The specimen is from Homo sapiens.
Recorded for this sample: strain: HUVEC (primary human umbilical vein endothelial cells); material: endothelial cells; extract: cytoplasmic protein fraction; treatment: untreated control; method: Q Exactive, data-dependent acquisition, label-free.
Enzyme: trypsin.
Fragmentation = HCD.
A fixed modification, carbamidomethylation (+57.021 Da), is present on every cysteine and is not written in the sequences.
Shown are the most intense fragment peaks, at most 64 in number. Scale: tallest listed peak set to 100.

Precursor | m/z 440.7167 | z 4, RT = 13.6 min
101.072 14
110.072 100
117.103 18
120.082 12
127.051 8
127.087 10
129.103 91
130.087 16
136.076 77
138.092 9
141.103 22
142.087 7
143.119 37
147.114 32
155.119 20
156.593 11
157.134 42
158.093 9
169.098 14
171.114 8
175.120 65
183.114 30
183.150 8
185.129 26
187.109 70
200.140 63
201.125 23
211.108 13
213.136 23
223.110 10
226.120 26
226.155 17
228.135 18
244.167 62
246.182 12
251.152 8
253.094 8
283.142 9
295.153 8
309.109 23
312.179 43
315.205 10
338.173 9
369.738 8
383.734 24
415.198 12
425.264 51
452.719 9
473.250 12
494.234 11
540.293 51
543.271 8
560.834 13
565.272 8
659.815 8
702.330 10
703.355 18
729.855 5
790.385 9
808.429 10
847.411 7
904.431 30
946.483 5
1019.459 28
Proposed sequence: NLDVGNKDGGSYDLHR, 99%
Modified residues: none
Precursor mass error: +5.2 ppm
Bonds covered: 11 of 15
Protein's organism: Homo sapiens
Stretches of unproven order: N1-L2, D3-V4, G5-K7
Explained peaks: H immonium 110.072, Y immonium 136.076, y2++ 156.593, y1-NH3 158.093, y1 175.120, a2 200.140, b2-NH3 211.108, y3++ 213.136, b2 228.135, LH internal 251.152, y7+++ 283.142, y2-NH3 295.153, y2 312.179, GNKD internal 415.198, y3 425.264, y8++ 452.719, y4 540.293, y10-H2O++ 565.272, y12++ 659.815, y5 703.355, y6 790.385, y7 847.411, y8 904.431, y9 1019.459